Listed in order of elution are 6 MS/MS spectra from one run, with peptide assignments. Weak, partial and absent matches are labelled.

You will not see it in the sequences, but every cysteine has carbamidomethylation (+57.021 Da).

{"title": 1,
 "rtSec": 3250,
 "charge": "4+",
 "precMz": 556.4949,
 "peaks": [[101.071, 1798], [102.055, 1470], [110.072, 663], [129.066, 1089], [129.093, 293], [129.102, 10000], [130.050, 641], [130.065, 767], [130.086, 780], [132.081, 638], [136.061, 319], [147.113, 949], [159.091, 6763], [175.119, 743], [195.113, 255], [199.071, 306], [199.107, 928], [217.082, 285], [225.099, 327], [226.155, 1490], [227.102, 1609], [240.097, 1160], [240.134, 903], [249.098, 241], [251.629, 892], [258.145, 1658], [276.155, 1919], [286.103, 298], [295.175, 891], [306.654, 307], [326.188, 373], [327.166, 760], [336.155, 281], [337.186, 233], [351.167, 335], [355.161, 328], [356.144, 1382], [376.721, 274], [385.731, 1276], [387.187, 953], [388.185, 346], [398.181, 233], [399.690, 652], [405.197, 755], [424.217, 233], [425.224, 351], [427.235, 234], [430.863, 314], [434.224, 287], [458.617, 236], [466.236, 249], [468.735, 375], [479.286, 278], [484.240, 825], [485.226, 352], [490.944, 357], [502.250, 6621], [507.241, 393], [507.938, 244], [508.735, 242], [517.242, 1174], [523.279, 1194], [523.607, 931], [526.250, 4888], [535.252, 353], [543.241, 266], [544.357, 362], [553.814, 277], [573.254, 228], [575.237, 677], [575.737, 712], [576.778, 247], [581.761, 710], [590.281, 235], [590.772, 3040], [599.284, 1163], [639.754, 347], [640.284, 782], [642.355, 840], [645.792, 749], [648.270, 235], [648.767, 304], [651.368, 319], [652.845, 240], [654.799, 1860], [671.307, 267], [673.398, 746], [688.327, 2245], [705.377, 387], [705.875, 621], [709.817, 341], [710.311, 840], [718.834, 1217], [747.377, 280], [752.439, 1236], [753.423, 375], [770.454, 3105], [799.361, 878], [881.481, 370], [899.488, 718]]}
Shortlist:
  KRGHTASES(ph)DEQQWPEEK isolated at M+1	low
  KRGHTAS(ph)ESDEQQWPEEK isolated at M+1	low
Species: Homo sapiens
Interpreted peaks (top candidate):
y1-H2O 129.102
immonium W 159.091
y4 502.250
b10-H3PO4 2+ 526.250
b11-H3PO4 2+ 590.772
y5 688.327
y2 276.155
b12-H3PO4 2+ 654.799
immonium Q 101.071
y2-H2O 258.145
int. PE 227.102
immonium E 102.055
int. PEE 356.144
b13-H3PO4 2+ 718.834
y3-H2O 387.187
y1 147.113
int. PE-CO 199.107
y4 2+ 251.629
y6-NH3 799.361
y4-H2O 484.240
y1-NH3 130.086
y3 405.197
b10 2+ iso1 575.737
b10 2+ 575.237
immonium H 110.072
y6-H2O 2+ 399.690
b9-H3PO4 2+ 468.735
b6 2+ 326.188
y4-NH3 485.226
b8-H2O 2+ 425.224
b11 2+ 639.754
b6 651.368
int. SE-H2O 199.071
b8 2+ 434.224
int. SE 217.082
y5-NH3 2+ 336.155
b4 479.286
y5-NH3 671.307

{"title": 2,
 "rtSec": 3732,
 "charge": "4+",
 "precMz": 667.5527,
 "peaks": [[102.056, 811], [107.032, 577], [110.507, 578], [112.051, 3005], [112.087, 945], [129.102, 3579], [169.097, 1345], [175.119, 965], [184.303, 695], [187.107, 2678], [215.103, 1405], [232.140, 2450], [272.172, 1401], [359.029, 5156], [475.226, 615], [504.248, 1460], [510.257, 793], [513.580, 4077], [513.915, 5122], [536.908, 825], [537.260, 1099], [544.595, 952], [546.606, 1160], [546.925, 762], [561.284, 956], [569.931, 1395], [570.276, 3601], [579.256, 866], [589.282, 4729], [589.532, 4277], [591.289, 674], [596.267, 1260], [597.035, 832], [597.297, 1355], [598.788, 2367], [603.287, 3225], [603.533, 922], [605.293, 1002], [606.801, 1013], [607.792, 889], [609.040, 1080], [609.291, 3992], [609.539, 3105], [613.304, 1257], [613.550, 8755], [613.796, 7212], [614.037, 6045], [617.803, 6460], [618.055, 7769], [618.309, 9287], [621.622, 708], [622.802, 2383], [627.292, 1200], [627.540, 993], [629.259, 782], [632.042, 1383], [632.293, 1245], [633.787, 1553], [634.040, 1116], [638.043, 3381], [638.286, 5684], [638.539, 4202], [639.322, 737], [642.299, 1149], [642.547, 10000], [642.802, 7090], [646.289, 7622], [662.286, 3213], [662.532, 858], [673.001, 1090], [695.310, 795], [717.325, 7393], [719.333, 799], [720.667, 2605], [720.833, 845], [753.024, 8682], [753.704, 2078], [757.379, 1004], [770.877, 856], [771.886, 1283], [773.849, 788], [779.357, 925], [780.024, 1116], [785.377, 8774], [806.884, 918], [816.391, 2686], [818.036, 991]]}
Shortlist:
  VDPPMGEEGNHKRHS(ph)VVAGGGGGEGR isolated at M+1	fairly high
  VDPPMGEEGN(deam)HKRHS(ph)VVAGGGGGEGR	very low
Species: Homo sapiens; Residues whose order the peaks leave open: V1-D2, P3-V16, G22-E24
Interpreted peaks (top candidate):
y8 646.289
y9 717.325
prec-H3PO4 4+ 642.802
y10 816.391
a2 187.107
y2 232.140
b2 215.103
y24 3+ 818.036
y1 175.119
immonium R-NH3 112.087
b6-H2O 579.256
immonium E 102.056
y8-NH3 629.259
y14-H3PO4 2+ 639.322
y5 475.226

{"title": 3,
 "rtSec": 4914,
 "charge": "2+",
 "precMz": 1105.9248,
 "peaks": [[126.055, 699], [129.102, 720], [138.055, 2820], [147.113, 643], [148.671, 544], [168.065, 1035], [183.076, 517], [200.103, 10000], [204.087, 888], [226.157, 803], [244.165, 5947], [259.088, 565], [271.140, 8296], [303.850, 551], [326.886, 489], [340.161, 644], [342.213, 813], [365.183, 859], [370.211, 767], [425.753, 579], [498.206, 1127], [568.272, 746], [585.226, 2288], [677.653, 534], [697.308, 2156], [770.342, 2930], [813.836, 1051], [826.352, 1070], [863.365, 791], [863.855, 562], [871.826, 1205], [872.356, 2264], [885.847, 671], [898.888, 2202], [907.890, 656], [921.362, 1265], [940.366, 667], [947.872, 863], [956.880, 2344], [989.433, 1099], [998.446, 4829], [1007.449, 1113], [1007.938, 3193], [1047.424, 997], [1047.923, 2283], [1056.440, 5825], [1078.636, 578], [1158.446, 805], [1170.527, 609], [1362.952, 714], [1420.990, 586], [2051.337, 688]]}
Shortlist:
  AQAVS(ph)EEEEEEEGKSSS(ph)PK isolated at M+1	medium
  AQAVS(ph)EEEEEEEGKS(ph)SSPK isolated at M+1	very low
  AQAVS(ph)EEEEEEEGKSS(ph)SPK isolated at M+1	very low
Species: Homo sapiens
Interpreted peaks (top candidate):
b2 200.103
b3 271.140
y2 244.165
prec-H3PO4 2+ 1056.440
y7 770.342
y17-H3PO4 2+ 956.880
y5 585.226
b7-H3PO4 697.308
y16-H3PO4 2+ 921.362
y15-H3PO4 2+ 871.826
b8-H3PO4 826.352
a4 342.213
y2-H2O 226.157
b4 370.211
b6-H3PO4 568.272
y1-H2O 129.102
y1 147.113
b2-NH3 183.076

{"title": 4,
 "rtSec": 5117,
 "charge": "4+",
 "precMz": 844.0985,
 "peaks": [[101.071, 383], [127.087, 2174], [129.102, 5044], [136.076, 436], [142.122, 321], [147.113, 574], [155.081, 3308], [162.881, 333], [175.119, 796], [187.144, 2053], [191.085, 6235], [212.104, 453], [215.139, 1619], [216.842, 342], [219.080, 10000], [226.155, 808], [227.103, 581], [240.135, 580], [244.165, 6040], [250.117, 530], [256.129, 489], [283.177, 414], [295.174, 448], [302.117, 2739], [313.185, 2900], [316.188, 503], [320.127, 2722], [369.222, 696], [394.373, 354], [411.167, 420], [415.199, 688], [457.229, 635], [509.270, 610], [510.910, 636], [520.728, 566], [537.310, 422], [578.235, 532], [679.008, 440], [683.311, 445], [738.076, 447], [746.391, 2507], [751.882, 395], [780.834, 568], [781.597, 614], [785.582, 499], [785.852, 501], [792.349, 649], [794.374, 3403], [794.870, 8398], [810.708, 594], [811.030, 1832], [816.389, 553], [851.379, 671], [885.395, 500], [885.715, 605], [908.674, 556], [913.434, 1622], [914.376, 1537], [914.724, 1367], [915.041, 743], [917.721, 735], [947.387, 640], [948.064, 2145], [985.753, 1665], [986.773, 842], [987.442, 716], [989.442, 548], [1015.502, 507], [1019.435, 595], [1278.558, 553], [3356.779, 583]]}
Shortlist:
  M(ox)ATLTSGGEKPNKDLES(ph)CSDDDNQGSKS(ph)PK isolated at M+1	very low
  M(ox)ATLTS(ph)GGEKPNKDLESCSDDDNQGSKS(ph)PK isolated at M+1	very low
  M(ox)ATLTSGGEKPNKDLESCS(ph)DDDNQGSKS(ph)PK isolated at M+1	very low
  M(ox)ATLT(ph)SGGEKPNKDLESCSDDDNQGSKS(ph)PK isolated at M+1	very low
Species: Homo sapiens
Interpreted peaks (top candidate):
b2 219.080
a2 191.085
y2 244.165
y1-H2O 129.102
b2-CH4SO 155.081
y3-H3PO4 313.185
b3-H2O 302.117
b3 320.127
y2-H2O 226.155
b4-H2O 415.199
y1 147.113
y9 2+ 520.728
y10 2+ 578.235
int. TLT 316.188
b3-CH4SO 256.129
y6 683.311
y3 411.167
immonium Q 101.071

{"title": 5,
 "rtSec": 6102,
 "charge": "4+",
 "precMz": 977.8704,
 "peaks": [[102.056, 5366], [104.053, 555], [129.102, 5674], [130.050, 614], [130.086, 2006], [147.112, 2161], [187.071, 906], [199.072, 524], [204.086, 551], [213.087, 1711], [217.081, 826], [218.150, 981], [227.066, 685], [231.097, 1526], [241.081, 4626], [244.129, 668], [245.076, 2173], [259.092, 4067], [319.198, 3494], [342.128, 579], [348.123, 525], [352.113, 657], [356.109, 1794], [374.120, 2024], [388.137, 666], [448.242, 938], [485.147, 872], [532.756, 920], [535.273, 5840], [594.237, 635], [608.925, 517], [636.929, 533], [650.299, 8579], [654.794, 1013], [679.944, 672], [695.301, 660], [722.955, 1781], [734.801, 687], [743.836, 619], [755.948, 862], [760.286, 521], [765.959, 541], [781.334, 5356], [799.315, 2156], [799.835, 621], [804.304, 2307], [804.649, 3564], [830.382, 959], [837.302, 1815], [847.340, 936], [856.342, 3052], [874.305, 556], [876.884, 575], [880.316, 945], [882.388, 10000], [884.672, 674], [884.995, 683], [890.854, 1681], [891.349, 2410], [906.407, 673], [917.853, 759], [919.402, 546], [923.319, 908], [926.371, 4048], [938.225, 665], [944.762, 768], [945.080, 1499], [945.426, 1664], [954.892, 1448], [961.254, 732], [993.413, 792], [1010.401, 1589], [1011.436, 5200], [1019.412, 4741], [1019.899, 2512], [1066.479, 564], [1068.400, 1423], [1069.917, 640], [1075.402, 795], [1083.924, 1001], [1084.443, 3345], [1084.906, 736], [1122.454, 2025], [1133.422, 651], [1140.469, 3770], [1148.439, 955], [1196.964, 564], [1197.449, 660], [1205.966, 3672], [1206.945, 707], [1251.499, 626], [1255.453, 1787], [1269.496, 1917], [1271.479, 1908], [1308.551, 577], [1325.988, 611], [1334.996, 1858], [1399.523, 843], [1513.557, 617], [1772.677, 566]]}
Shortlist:
  KDAACQRPHEDCENS(ph)AGEEEDEEEETMDSETAK isolated at M+2	high
Species: Homo sapiens; Residues whose order the peaks leave open: K1-D2, A3-R7, P8-H9, E10-D11, S15-E18, D21-E22
Interpreted peaks:
y8 882.388
y6 650.299
y5 535.273
y1-H2O 129.102
immonium E 102.056
y7 781.334
y9 1011.436
b18-H3PO4 2+ 1019.412
int. EE-H2O 241.081
int. EE 259.092
b16-H3PO4 2+ 926.371
y10 1140.469
b21-H3PO4 2+ 1205.966
y3 319.198
b14 2+ 856.342
b15-H3PO4 2+ iso1 891.349
int. ED 245.076
y1 147.112
b13 2+ 799.315
y10-H2O 1122.454
int. EED 374.120
y1-NH3 130.086
y11 1269.496
b23-H3PO4 2+ 1334.996
int. EED-H2O 356.109
int. ET-H2O 213.087
b15-H3PO4 2+ 890.854
int. ET 231.097
b17-H3PO4 2+ 954.892
b18 2+ 1068.400
b11 2+ 654.794
b19-H3PO4 2+ 1083.924
y2 218.150
b7 830.382
b20-H3PO4 2+ 1148.439
y4 448.242
b14-H2O 2+ 847.340
b9 2+ 532.756
int. DA 187.071
b24-H3PO4 2+ 1399.523
int. SE 217.081
y9-H2O 993.413
b12 2+ 734.801
int. ED-H2O 227.066
b2 244.129
int. EEE 388.137
b20 2+ 1197.449
y11-H2O 1251.499
y13 1513.557
b11 1308.551
immonium M 104.053
int. TMD 348.123
int. SE-H2O 199.072

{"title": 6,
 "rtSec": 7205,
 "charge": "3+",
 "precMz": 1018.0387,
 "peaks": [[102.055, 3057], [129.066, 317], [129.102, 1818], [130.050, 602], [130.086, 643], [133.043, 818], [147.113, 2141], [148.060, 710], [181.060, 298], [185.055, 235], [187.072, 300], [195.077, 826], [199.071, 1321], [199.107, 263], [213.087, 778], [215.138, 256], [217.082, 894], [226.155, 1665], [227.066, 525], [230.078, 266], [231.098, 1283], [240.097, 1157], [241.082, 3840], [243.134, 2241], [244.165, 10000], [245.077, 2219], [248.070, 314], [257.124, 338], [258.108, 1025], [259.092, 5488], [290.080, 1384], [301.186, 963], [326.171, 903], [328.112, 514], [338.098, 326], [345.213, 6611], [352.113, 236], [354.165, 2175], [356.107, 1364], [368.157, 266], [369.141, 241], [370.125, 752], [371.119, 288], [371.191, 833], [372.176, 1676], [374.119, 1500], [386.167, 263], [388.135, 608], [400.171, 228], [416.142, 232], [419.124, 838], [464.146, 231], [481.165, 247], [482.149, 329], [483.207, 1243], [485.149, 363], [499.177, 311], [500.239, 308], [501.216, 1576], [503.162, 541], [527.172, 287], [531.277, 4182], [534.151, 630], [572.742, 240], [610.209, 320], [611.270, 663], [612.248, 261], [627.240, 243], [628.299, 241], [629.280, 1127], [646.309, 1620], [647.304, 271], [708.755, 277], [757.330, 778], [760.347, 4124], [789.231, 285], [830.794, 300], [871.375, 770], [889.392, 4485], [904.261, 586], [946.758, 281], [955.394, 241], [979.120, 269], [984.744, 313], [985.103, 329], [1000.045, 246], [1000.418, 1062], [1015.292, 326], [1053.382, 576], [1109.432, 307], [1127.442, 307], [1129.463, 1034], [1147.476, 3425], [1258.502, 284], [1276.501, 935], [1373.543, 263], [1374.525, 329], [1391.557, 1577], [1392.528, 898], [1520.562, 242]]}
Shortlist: no reliable match

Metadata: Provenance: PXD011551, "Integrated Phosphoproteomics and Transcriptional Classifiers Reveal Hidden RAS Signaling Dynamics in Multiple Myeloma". Sample source (organism): Homo sapiens. Cells lysed in guanidine HCl, trypsin digested, desalted on C18, phosphopeptides enriched by Fe3+-IMAC; nanoLC 3.5 h gradient on C18, Q Exactive Plus, data-dependent HCD, label-free. Sample conditions: health: multiple myeloma; strain: AMO-1; extract: phosphopeptide enrichment (Fe3+-IMAC). The protein sample was treated with trypsin for digestion. Fragmentation by HCD; spectra measured on Q Exactive Plus.